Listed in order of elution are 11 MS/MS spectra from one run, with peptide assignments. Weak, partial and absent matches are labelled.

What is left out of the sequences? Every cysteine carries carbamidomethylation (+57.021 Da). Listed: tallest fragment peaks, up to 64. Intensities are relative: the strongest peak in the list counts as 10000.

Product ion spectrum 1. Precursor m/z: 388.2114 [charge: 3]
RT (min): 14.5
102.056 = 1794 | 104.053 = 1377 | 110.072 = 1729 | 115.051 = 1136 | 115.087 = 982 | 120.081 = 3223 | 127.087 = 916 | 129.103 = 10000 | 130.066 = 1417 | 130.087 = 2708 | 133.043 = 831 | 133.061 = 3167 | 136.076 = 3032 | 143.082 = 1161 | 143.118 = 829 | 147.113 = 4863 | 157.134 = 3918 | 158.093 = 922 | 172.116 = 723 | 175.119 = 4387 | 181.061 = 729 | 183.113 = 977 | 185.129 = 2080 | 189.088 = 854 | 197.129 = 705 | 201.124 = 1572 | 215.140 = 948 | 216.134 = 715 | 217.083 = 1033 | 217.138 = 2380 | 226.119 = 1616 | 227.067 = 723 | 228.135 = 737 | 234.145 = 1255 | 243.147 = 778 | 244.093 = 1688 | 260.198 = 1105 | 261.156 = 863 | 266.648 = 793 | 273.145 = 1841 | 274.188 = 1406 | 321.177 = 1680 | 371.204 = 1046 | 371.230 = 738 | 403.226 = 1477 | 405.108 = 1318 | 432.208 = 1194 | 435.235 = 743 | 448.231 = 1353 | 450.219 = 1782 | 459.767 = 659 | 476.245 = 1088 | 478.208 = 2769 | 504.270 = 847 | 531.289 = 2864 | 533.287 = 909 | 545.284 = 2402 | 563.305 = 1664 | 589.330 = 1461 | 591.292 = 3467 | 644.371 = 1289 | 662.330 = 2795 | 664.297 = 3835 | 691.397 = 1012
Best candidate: DQLNKIESSK selected as M+1
Confidence: confident
Protein match: Ribosome-binding protein 1-like (LOC116301044, A0A6P8IH09); Position in protein: 486-495
Peak labels: 102.056 immonium E, 129.103 y1-H2O, 130.087 y1-NH3, 147.113 y1, 216.134 y2-H2O, 227.067 b2-NH3, 234.145 y2, 244.093 b2, 321.177 y3, 371.230 KIE internal, 403.226 y7++, 432.208 y4-H2O, 450.219 y4, 459.767 y8++, 563.305 y5, 691.397 y6

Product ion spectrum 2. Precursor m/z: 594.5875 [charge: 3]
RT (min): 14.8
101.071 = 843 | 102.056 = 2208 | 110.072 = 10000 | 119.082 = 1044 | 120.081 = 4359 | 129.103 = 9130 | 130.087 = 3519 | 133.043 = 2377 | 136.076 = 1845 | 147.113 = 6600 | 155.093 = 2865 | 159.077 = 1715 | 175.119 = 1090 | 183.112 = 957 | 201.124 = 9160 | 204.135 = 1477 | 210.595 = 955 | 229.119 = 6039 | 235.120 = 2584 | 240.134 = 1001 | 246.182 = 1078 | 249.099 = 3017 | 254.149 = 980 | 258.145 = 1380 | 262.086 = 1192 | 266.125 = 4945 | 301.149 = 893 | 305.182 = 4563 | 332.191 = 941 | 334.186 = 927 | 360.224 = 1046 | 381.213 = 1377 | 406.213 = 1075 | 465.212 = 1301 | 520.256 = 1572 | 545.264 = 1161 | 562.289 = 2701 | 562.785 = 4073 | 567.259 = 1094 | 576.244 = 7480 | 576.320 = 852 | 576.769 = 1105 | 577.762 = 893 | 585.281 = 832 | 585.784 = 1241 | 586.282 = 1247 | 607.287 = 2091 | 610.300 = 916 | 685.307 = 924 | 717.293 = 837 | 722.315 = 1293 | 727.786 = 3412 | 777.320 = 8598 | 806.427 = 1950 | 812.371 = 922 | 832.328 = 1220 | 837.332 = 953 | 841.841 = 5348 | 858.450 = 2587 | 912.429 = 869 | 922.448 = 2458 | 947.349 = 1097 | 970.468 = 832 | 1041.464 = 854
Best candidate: VEVCREGDDN[Deamidated]SNCVK
Confidence: confident
Protein match: ZP domain-containing protein-like (LOC116286477, A0A6P8H8V9); Position in protein: 284-298
Peak labels: 102.056 immonium E, 129.103 y1-H2O, 130.087 y1-NH3, 133.043 immonium C(cam), 147.113 y1, 201.124 a2, 229.119 b2, 246.182 y2, 406.213 y3, 520.256 y4, 607.287 y5, 722.315 y6, 727.786 y12++, 777.320 y13++, 812.371 b7-H2O, 841.841 y14++

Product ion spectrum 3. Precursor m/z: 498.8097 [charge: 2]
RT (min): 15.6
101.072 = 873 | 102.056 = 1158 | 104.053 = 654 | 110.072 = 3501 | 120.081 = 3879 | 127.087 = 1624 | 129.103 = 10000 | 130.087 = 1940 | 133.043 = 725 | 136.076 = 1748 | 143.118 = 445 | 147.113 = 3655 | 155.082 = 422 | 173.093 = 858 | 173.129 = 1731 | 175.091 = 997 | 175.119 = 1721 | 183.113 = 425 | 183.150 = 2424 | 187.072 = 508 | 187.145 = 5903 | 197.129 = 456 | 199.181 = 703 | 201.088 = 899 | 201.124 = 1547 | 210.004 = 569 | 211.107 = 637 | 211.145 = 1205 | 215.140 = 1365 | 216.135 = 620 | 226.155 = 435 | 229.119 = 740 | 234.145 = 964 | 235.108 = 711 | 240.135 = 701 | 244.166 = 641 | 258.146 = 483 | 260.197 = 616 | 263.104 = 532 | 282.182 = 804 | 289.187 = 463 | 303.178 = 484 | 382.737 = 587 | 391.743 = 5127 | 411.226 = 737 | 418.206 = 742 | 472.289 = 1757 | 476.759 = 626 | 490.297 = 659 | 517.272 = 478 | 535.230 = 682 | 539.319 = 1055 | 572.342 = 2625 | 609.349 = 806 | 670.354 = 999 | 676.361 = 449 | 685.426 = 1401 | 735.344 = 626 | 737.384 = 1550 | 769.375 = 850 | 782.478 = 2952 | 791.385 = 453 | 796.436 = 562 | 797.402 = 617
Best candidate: TIPLAEKPK
Confidence: confident
Protein match: Microtubule-associated protein futsch-like isoform X1 (LOC116292168, A0A6P8HHH8); Position in protein: 1007-1015; Termini: one end was not made by the enzyme
Peak labels: 102.056 immonium E, 129.103 y1-H2O, 130.087 y1-NH3, 147.113 y1, 187.145 a2, 197.129 b2-H2O, 215.140 b2, 226.155 y2-H2O, 244.166 y2, 282.182 PLA internal, 382.737 y7-H2O++, 391.743 y7++, 411.226 PLAE internal, 490.297 parent-NH3++, 539.319 PLAEK internal, 572.342 y5, 685.426 y6, 782.478 y7

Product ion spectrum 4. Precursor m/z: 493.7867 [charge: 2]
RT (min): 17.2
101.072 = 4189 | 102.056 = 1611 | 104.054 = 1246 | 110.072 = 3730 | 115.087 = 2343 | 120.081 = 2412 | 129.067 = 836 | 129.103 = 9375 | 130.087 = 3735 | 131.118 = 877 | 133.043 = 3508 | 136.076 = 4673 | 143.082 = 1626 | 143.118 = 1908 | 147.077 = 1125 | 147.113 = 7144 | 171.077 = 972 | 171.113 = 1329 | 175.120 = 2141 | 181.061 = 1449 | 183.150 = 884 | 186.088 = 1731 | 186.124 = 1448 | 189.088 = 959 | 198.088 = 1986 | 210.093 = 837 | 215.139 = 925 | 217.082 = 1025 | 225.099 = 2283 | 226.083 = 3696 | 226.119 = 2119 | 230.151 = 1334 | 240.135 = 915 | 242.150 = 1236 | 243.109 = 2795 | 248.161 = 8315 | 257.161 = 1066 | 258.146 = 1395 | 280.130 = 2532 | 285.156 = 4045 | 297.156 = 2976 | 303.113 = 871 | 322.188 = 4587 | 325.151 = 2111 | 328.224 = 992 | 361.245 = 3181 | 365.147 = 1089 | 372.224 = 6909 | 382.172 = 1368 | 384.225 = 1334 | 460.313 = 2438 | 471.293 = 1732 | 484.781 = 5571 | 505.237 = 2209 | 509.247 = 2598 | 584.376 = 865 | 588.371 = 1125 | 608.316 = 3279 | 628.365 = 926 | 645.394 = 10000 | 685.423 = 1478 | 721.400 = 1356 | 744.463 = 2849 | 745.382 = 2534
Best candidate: QNVAKEGLK
Confidence: tentative
Peak labels: 101.072 a1, 102.056 immonium E, 129.103 y1-H2O, 130.087 y1-NH3, 147.113 y1, 225.099 b2-H2O, 226.083 b2-NH3, 243.109 b2, 285.156 NVA internal, 325.151 b3-NH3, 484.781 parent-H2O++, 628.365 y6-NH3, 645.394 y6, 744.463 y7

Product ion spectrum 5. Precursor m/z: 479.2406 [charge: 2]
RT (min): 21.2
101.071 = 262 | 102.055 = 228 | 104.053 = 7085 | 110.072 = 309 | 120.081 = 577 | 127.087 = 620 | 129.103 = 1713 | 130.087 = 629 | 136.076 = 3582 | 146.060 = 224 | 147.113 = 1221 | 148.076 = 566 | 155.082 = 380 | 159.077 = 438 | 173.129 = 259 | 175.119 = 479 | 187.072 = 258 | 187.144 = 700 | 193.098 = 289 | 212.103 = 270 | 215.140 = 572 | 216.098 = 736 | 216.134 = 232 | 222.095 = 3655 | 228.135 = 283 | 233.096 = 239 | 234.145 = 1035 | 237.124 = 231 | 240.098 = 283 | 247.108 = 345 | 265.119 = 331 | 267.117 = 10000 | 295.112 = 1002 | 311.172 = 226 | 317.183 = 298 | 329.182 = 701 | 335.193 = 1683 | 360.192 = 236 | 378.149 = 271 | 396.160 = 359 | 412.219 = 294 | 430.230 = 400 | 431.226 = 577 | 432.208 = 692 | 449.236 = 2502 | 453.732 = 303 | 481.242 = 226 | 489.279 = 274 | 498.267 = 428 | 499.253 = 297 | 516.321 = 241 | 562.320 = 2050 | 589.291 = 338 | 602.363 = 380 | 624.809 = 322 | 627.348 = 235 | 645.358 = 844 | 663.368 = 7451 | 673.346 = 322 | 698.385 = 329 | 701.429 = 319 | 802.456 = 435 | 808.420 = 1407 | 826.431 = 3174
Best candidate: MYTLNTSK
Confidence: confident
Protein match: Lethal(2) giant larvae protein homolog 1-like isoform X1 (LOC116296285, A0A6P8I5D4); Position in protein: 453-460; Termini: one end was not made by the enzyme
Peak labels: 104.053 immonium M, 129.103 y1-H2O, 130.087 y1-NH3, 136.076 immonium Y, 147.113 y1, 187.144 TL-CO internal, 215.140 TL internal, 216.098 NT internal, 216.134 y2-H2O, 228.135 LN internal, 234.145 y2, 237.124 YT-CO internal, 247.108 YT-H2O internal, 265.119 YT internal, 267.117 a2, 295.112 b2, 311.172 TLN-H2O internal, 317.183 y3-H2O, 329.182 TLN internal, 335.193 y3, 378.149 b3-H2O, 396.160 b3, 430.230 TLNT internal, 431.226 y4-H2O, 432.208 y4-NH3, 449.236 y4, 562.320 y5, 645.358 y6-H2O, 663.368 y6, 808.420 y7-H2O, 826.431 y7

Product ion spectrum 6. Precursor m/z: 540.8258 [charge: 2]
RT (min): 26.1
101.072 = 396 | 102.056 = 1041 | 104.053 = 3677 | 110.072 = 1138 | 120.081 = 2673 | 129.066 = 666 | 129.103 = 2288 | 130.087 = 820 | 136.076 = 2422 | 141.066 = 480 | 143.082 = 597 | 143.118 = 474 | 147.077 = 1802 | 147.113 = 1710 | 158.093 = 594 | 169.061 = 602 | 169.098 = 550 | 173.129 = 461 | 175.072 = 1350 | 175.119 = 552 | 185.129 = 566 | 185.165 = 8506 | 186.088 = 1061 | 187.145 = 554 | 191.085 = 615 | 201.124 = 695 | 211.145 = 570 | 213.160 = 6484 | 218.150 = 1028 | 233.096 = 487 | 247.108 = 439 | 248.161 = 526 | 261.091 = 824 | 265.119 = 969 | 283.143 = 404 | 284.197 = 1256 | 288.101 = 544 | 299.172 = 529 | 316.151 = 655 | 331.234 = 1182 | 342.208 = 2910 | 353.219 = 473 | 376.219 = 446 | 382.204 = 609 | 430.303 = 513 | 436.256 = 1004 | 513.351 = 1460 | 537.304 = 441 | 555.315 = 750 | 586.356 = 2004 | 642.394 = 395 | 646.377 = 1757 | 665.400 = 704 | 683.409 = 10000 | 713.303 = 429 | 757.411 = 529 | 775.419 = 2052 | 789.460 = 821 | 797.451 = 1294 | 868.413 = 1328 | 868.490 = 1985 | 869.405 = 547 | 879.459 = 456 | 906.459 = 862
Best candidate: VLANPPLQTK
Confidence: confident
Protein match: Actin-related protein 2/3 complex subunit 5 (LOC116303499, A0A6P8IPW5); Position in protein: 56-65; Termini: one end was not made by the enzyme
Peak labels: 101.072 immonium Q, 129.103 y1-H2O, 130.087 y1-NH3, 147.113 y1, 158.093 AN-CO internal, 185.129 LA internal, 185.165 a2, 186.088 AN internal, 211.145 PL internal, 213.160 b2, 248.161 y2, 284.197 b3, 299.172 LAN internal, 342.208 y6++, 376.219 y3, 436.256 PPLQ internal, 537.304 PPLQT internal, 586.356 y5, 665.400 y6-H2O, 683.409 y6, 797.451 y7, 868.490 y8

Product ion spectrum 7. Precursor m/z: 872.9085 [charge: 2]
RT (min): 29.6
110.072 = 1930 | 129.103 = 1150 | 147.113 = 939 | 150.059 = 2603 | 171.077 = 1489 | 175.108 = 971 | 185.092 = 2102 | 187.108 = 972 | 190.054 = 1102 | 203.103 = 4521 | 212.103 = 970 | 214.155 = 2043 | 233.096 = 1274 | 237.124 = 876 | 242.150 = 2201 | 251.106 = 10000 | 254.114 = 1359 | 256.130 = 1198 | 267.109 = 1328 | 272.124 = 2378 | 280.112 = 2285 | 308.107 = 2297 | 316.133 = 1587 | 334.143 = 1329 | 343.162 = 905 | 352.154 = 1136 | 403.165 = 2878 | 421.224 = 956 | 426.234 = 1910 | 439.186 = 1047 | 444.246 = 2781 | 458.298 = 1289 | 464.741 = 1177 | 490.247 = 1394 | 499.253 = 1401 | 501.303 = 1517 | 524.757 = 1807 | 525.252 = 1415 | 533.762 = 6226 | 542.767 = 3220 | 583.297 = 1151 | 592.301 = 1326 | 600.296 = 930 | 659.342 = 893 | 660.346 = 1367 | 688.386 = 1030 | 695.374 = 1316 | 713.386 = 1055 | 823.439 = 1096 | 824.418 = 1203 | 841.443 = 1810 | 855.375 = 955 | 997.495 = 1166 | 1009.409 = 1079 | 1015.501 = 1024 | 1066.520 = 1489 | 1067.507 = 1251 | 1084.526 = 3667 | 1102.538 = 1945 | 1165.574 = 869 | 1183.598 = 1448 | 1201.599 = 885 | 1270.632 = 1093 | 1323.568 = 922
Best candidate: HEDLEEYNEQPTLK
Confidence: tentative
Peak labels: 110.072 immonium H, 129.103 y1-H2O, 147.113 y1, 267.109 b2, 458.298 y4

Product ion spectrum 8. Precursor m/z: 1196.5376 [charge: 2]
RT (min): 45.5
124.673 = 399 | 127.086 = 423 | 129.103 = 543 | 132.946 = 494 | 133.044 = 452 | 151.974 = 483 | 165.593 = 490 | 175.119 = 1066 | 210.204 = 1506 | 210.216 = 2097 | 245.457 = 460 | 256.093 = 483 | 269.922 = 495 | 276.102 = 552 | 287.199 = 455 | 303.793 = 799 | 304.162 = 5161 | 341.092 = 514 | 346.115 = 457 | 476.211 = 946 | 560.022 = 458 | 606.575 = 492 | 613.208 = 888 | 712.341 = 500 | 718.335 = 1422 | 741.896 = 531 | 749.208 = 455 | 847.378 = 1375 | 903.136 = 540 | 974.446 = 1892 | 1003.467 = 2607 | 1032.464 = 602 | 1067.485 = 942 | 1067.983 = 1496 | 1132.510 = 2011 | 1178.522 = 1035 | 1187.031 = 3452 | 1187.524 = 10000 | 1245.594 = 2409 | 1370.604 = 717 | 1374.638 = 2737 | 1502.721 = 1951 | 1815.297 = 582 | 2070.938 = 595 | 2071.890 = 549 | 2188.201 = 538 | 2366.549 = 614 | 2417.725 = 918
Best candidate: QEADGECVKELEGVELEGDER selected as M+1
Confidence: confident
Protein match: Tropomyosin-2-like (LOC116295717, A0A6P8I3W1); Position in protein: 86-106
Peak labels: 133.044 immonium C(cam), 175.119 y1, 304.162 y2, 476.211 y4, 613.208 b6-NH3, 718.335 y6, 847.378 y7, 974.446 y17++, 1003.467 y9, 1067.485 y19++, 1067.983 y19++ isotope, 1132.510 y10, 1187.031 parent-H2O++, 1187.524 parent-NH3++, 1245.594 y11, 1370.604 b12-H2O, 1374.638 y12, 1502.721 y13

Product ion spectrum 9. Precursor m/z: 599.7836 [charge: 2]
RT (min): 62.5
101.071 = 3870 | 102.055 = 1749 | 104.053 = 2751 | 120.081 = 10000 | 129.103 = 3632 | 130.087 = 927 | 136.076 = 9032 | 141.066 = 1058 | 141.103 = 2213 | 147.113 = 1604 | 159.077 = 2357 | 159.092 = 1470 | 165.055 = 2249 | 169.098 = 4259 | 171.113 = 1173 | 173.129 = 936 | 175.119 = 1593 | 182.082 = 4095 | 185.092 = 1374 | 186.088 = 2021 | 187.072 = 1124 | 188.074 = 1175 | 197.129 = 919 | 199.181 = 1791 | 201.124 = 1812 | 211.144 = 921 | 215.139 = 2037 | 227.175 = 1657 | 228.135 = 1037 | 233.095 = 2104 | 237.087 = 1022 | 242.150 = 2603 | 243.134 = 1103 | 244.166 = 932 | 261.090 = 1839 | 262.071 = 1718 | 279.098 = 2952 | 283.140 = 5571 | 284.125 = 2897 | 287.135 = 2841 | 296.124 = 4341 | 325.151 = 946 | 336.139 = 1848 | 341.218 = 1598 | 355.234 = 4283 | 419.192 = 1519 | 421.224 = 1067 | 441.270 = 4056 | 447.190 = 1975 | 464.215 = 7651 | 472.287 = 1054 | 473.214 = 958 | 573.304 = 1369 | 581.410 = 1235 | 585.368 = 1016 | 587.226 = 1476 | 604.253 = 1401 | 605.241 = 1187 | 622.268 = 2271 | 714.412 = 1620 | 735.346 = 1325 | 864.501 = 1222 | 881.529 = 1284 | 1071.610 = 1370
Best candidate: TGQFGMIPANY
Confidence: confident
Protein match: LIM and SH3 domain protein Lasp-like (LOC116300074, A0A6P8IDY0); Position in protein: 226-236; Termini: one end was not made by the enzyme
Peak labels: 101.071 immonium Q, 104.053 immonium M, 120.081 immonium F, 136.076 immonium Y, 141.066 b2-H2O, 159.077 b2, 182.082 y1, 279.098 y2-NH3, 283.140 PAN internal, 287.135 b3, 296.124 y2, 336.139 FGM internal, 447.190 y4-NH3, 464.215 y4, 473.214 b5-H2O, 604.253 b6-H2O, 605.241 b6-NH3, 622.268 b6, 735.346 b7

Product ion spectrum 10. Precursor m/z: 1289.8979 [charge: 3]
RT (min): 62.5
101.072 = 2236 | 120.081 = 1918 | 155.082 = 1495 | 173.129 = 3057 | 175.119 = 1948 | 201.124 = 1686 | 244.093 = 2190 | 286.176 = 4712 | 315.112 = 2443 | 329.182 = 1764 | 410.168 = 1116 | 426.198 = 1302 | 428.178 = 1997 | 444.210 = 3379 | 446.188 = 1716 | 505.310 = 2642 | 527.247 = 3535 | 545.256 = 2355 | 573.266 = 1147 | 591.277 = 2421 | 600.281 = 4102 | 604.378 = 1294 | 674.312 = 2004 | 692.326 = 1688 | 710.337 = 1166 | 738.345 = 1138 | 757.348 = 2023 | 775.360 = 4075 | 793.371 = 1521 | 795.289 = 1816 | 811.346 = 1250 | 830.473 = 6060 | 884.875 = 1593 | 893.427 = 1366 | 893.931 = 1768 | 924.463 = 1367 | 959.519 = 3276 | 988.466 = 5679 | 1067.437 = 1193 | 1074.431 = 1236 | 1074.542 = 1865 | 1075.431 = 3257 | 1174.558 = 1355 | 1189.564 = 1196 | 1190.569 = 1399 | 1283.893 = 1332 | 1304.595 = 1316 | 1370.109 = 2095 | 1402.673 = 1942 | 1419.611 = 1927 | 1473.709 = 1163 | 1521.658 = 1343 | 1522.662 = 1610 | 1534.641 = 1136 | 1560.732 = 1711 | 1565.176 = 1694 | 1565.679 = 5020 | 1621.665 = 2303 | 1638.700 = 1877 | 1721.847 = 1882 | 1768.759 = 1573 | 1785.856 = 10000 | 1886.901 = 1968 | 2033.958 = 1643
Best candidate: SLQDFFSSDTPKEESTGLEFSDDDDDEPEVTTKR selected as M+1
Confidence: fairly confident
Protein match: Major antigen-like (LOC116302485, A0A6P8ILG1); Position in protein: 2791-2824
Peak labels: 101.072 immonium Q, 120.081 immonium F, 173.129 a2, 175.119 y1, 201.124 b2, 329.182 b3, 410.168 DFF internal, 426.198 b4-H2O, 444.210 b4, 505.310 y4, 573.266 b5-H2O, 591.277 b5, 604.378 y5, 738.345 b6, 811.346 y14++, 830.473 y7, 884.875 y15++, 959.519 y8, 1074.542 y9, 1189.564 y10, 1190.569 y10 isotope, 1283.893 parent-NH3+++, 1304.595 y11, 1370.109 y24++, 1419.611 y12, 1521.658 y27++, 1534.641 y13, 1565.176 y28++, 1565.679 y28++ isotope, 1621.665 y14, 1638.700 y29++, 1768.759 y15

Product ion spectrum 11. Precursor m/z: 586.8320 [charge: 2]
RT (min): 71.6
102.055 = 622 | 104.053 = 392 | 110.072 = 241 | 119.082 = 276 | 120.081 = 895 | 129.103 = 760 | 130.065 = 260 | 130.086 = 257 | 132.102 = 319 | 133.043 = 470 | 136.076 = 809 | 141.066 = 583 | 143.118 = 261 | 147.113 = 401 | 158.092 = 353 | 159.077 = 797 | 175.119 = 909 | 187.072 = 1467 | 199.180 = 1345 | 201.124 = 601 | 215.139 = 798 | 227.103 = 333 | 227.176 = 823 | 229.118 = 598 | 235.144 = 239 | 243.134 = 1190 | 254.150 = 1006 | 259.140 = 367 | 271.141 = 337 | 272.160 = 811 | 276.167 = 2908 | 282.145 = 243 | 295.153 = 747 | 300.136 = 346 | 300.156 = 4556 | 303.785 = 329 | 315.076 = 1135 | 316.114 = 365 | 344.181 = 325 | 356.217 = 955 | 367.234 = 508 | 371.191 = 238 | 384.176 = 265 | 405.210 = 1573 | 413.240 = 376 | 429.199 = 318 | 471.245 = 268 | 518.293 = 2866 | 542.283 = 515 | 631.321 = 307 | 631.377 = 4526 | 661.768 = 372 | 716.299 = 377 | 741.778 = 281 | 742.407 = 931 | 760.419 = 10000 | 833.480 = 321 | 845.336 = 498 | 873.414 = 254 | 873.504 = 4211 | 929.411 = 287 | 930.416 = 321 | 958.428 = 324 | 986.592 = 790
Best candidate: ADLLELIETR
Confidence: confident
Protein match: Spectrin beta chain (LOC116290061, A0A6P8HCV3); Position in protein: 1833-1842; Termini: one end was not made by the enzyme
Peak labels: 102.055 immonium E, 158.092 y1-NH3, 159.077 a2, 175.119 y1, 187.072 b2, 199.180 LL-CO internal, 201.124 DL-CO internal, 215.139 LE-CO internal, 227.176 LL internal, 229.118 DL internal, 243.134 LE internal, 259.140 y2-NH3, 272.160 a3, 276.167 y2, 282.145 b3-H2O, 300.156 b3, 344.181 IET internal, 356.217 LLE internal, 405.210 y3, 413.240 b4, 471.245 DLLE internal, 518.293 y4, 542.283 b5, 631.377 y5, 742.407 y6-H2O, 760.419 y6, 873.504 y7, 986.592 y8

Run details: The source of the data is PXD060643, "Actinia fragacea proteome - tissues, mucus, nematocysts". The sample under study is from Actinia fragacea. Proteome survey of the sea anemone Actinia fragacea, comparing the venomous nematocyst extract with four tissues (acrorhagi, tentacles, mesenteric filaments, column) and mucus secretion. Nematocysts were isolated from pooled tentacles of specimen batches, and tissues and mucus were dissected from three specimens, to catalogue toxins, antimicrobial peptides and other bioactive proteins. The protease used was trypsin. Note that the data were acquired on Q Exactive HF with HCD fragmentation.